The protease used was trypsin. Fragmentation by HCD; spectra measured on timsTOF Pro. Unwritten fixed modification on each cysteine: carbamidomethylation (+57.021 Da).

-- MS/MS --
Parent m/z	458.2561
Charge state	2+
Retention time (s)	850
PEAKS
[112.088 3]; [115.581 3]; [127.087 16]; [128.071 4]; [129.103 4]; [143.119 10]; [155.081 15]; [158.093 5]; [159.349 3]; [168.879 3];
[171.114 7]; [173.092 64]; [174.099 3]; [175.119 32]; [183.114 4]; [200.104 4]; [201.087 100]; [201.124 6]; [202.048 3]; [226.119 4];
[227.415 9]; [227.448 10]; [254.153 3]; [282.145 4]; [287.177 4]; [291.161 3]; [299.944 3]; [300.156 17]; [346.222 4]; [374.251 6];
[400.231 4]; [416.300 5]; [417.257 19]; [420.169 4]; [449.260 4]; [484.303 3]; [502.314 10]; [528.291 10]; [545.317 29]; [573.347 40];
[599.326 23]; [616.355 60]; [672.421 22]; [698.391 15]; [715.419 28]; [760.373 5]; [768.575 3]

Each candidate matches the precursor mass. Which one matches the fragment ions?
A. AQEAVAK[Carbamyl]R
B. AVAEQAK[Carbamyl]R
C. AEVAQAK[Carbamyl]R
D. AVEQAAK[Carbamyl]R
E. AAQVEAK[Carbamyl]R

C; AEVAQAK[Carbamyl]R.

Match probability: 90%
Marked peaks: 112.088: imm. R-NH3, 143.119: int. VA-CO, 158.093: y1-NH3+, 171.114: int. VA, 173.092: a2+, 175.119: y1+, 200.104: int. AQ, 201.087: b2+, 282.145: b3-H2O+, 300.156: b3+, 346.222: y2+, 400.231: y3-NH3+, 417.257: y3+, 528.291: y4-NH3+, 545.317: y4+, 599.326: y5-NH3+, 616.355: y5+, 698.391: y6-NH3+, 715.419: y6+